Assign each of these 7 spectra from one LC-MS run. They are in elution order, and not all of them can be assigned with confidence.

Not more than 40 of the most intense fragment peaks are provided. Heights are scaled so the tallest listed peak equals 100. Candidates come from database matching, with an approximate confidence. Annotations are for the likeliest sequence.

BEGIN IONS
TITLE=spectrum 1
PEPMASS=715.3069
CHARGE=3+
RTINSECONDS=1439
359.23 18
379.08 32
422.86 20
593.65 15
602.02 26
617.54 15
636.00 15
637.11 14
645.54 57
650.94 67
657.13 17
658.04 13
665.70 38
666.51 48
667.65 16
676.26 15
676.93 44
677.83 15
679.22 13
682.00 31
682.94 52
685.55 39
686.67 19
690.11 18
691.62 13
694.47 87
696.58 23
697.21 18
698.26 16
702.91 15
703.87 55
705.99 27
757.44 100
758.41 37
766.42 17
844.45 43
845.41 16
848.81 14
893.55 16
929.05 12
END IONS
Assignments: y(7) = 757.44 | b(12)(2+) = 694.47 | b(11)(2+) = 650.94 | b(12)-H3PO4(2+) = 645.54 | p-H3PO4(3+) = 682.94 | y(8) = 844.45 | y(7)+i = 758.41 | b(11)-H3PO4(2+) = 602.02 | y(8)(2+) = 422.86 | y(12)(2+) = 690.11 | y(3) = 359.23 | b(7) = 766.42 | y(8)+i = 845.41 | b(16)(2+) = 893.55
Likeliest peptide: RAAS[Phospho]DGQYENQSPEATSPR
Match confidence: highly likely, 85%
Runners-up: something else (less likely, 15%)
Modified residues: phosphorylation on S4
Formula: C83H131N28O37P
Order not shown by the fragments: R1-Q7, Y8-Q11, P13-T16, S17-R19

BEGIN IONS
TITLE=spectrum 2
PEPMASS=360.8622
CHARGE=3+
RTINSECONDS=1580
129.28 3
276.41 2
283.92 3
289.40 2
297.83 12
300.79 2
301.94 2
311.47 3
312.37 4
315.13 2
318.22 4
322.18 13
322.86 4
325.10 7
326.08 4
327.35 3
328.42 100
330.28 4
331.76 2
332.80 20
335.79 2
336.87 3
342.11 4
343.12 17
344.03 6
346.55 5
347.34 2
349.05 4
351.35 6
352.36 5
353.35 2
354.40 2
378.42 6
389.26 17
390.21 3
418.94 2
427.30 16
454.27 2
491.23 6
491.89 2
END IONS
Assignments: p-H3PO4(3+) = 328.42 | y(3) = 389.26 | y(7)(2+) = 427.30 | y(8)-H2O(3+) or y(8)-NH3(3+) = 322.18 | b(6)-H3PO4(2+) = 297.83 | y(3)+i = 390.21 | b(3) = 315.13
Likeliest peptide: VKSS[Phospho]PLIEK
Match confidence: highly likely, 90%
Runners-up: VKS[Phospho]SPLIEK (less likely, 5%)
Modified residues: phosphorylation on S4
Formula: C45H82N11O17P
Order not shown by the fragments: V1-K2, S4-L6, I7-K9

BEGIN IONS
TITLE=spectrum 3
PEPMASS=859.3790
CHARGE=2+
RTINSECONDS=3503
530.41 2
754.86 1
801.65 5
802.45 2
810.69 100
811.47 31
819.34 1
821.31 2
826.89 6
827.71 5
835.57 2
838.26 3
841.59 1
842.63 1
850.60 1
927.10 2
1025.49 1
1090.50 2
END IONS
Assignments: p-H3PO4(2+) = 810.69 | b(5)-H3PO4 = 530.41
Likeliest peptide: [Gln->pyro-Glu]-QVHIS[Phospho]GIRDSEEER
Match confidence: about even, 50%
Runners-up: [Gln->pyro-Glu]-QVHISGIRDS[Phospho]EEER (less likely, 10%); something else (about even, 40%)

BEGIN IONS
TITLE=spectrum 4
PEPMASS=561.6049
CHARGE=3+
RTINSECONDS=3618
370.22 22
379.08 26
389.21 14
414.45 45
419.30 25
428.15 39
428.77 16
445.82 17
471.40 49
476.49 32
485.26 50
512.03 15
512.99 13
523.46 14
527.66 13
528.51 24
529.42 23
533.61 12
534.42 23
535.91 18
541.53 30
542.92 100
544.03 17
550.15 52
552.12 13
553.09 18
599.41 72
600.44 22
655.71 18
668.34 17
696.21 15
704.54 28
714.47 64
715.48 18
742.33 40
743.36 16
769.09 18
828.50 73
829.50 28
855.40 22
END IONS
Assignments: b(9)(2+) = 542.92 | y(7) = 828.50 | y(5) = 599.41 | y(6) = 714.47 | b(8)(2+) = 485.26 | y(8)(2+) = 471.40 | b(6) = 742.33 | b(7)(2+) = 428.15 | y(7)+i = 829.50 | b(12)(2+) = 704.54 | b(7) = 855.40 | y(5)+i = 600.44 | y(9)(2+) = 535.91 | b(13)(2+) = 769.09 | y(6)+i = 715.48 | b(6)+i = 743.36 | y(3) = 389.21
Likeliest peptide: SRS[Phospho]TTELNDPLIEK
Match confidence: about even, 40%
Runners-up: S[Phospho]RSTTELNDPLIEK (about even, 40%); SRST[Phospho]TELNDPLIEK (less likely, 15%); SRSTT[Phospho]ELNDPLIEK (less likely, 5%)

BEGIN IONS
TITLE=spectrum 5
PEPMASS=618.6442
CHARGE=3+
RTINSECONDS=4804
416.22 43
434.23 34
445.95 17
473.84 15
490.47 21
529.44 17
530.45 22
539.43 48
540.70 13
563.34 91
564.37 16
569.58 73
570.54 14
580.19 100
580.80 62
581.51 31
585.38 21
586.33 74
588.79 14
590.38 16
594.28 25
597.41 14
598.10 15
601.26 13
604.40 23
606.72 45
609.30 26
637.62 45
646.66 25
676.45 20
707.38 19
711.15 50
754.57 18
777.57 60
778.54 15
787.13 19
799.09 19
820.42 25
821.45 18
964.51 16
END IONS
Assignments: y(5) = 563.34 | p-H3PO4(3+) = 586.33 | y(7) = 777.57 | b(12)(2+) = 711.15 | b(9)(2+) = 539.43 | b(11)-H2O(2+) = 637.62 | y(4) = 434.23 | b(11)(2+) = 646.66 | b(9)-H2O(2+) = 530.45 | b(9)-H3PO4(2+) = 490.47 | y(6) = 676.45 | y(14)(2+) = 799.09 | b(13)(2+) = 754.57 | y(8)(2+) = 445.95 | y(5)+i = 564.37 | b(8) = 964.51 | b(8)-H2O(2+) = 473.84 | y(7)+i = 778.54 | b(11)-H3PO4(2+) = 597.41 | b(5)-H2O = 601.26
Likeliest peptide: TRPPS[Phospho]PTFITIESTAR
Match confidence: highly likely, 85%
Runners-up: T[Phospho]RPPSPTFITIESTAR (less likely, 5%); TRPPSPT[Phospho]FITIESTAR (less likely, 5%)
Modified residues: phosphorylation on S5
Formula: C78H129N22O28P
Order not shown by the fragments: T1-R2, P3-F8, T14-R16

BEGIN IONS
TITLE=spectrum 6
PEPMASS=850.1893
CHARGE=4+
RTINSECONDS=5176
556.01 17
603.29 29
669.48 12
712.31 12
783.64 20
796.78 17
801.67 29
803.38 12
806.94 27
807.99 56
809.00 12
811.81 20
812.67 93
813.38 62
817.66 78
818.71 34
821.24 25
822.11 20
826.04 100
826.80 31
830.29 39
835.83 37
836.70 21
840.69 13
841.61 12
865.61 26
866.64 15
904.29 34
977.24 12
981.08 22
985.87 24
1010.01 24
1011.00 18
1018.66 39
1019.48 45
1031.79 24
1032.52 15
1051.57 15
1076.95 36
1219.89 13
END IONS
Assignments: p-H3PO4(4+) = 826.04 | y(22)(3+) = 812.67 | y(15)(2+) = 835.83 | y(16)(2+) = 904.29 | y(16)(3+) = 603.29 | b(22)(3+) = 801.67 | y(17)(2+) or b(28)-H3PO4(3+) = 985.87 | b(19)(2+) = 1031.79 | y(27)(3+) = 1010.01 | y(10)(2+) = 556.01 | b(15)(2+) = 796.78 | a(10) = 1032.52 | y(7) = 840.69
Likeliest peptide: VASLS[Phospho]PARTPPASLYHGYLPENGVLRPEPTK
Match confidence: about even, 50%
Runners-up: VASLSPART[Phospho]PPASLYHGYLPENGVLRPEPTK (less likely, 15%); VAS[Phospho]LSPARTPPASLYHGYLPENGVLRPEPTK (less likely, 15%); VASLSPARTPPAS[Phospho]LYHGYLPENGVLRPEPTK (less likely, 10%); something else (less likely, 10%)

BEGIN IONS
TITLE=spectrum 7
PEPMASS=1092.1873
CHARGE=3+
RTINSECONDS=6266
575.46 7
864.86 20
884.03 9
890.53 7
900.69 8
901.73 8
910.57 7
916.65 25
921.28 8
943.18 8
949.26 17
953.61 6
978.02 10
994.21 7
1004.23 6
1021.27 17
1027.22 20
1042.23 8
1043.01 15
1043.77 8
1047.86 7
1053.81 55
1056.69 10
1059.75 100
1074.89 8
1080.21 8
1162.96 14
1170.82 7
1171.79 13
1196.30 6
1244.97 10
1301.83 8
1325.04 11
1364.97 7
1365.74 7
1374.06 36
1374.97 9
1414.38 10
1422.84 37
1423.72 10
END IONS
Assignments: p-H3PO4(3+) = 1059.75 | y(26)(2+) = 1422.84 | y(25)(2+) = 1374.06 | y(25)(3+) = 916.65 | y(16)(2+) = 864.86 | y(22)-H3PO4(2+) = 1162.96 | y(25)-H3PO4(2+) = 1325.04 | y(10) = 1056.69 | b(23)(2+) or b(24)-H3PO4(2+) = 1244.97 | y(18)(2+) = 978.02 | b(25)-H3PO4(2+) = 1301.83 | y(8) = 900.69 | y(17)(2+) = 921.28 | y(19)(2+) = 1042.23 | b(17)-H3PO4(2+) = 890.53 | y(11) = 1170.82 | y(5) = 575.46 | b(19)-H3PO4(2+) = 1004.23
Likeliest peptide: ATEEPS[Phospho]GTGS[Phospho]DELIKSDQVNGVLVLSLLDK
Match confidence: less likely, 30%
Runners-up: ATEEPS[Phospho]GT[Phospho]GSDELIKSDQVNGVLVLSLLDK (less likely, 25%); ATEEPSGT[Phospho]GS[Phospho]DELIKSDQVNGVLVLSLLDK (less likely, 15%); AT[Phospho]EEPS[Phospho]GTGSDELIKSDQVNGVLVLSLLDK (less likely, 5%); something else (less likely, 25%)

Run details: Organism: Mus musculus. The study asks how aging changes the heart proteome and phosphoproteome in mice, and whether the mitochondria-targeted peptide elamipretide (SS-31) reverses these changes. Hearts from young mice, old mice, and old mice treated with elamipretide for 8 weeks were analysed by label-free shotgun proteomics. Recorded for this sample: material: heart; extract: phosphopeptide enrichment (Fe-IMAC); method: LTQ Orbitrap Velos, CID ion trap MS/MS. The peptides come from proteins digested with trypsin. Fragmentation method: CID. Fragment masses are of low resolution, good to about 0.5 m/z.